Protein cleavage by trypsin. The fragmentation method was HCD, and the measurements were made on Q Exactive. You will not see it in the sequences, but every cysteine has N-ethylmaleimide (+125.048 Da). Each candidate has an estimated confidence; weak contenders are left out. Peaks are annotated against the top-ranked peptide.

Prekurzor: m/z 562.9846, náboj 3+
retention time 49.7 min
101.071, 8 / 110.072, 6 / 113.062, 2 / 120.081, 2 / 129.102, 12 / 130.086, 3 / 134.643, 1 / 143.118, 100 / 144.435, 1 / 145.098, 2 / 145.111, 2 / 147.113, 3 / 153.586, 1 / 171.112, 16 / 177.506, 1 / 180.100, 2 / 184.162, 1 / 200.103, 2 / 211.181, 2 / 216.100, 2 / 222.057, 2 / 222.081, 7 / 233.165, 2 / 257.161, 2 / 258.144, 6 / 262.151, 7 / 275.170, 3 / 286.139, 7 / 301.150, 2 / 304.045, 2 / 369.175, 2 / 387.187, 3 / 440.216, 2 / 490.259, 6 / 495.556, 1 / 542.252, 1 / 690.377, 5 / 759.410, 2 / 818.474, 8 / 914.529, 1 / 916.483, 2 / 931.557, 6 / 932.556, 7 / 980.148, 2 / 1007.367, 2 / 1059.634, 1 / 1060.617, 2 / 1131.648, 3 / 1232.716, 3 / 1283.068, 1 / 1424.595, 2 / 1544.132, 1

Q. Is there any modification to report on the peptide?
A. No.

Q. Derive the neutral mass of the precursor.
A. The calculation (m/z − 1.00728) × 3 returns 1685.932 Da.

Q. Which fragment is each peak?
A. 147.113 y1 +K | 275.170 y2 +Q | 490.259 y4 +SQ | 690.377 y6 +SI | 818.474 y7 +K | 931.557 y8 +L | 171.112 b2 +GI | 286.139 b3 +D | 129.102 y1-H2O | 130.086 y1-NH3 | 257.161 y2-H2O | 914.529 y8-NH3 | 143.118 a2 | 258.144 a3 | 200.103 int(AQ) | 216.100 int(SQ) | 301.150 int(TAQ) | 387.187 int(DGLT) | 101.071 Q immonium | 932.556 y8 isotope

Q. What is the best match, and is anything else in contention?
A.
  GIDGLTAQLKSISQQK (confidence 99%)

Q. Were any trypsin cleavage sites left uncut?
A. Cleavage was missed after K10, for a total of 1.

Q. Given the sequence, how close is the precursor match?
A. The mass error is +0.5 ppm, as the calculated m/z is 562.9843.

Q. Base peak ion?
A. The signal at m/z 143.118 corresponds to a2, namely the first 2 residues (GI), charge 1+, minus CO.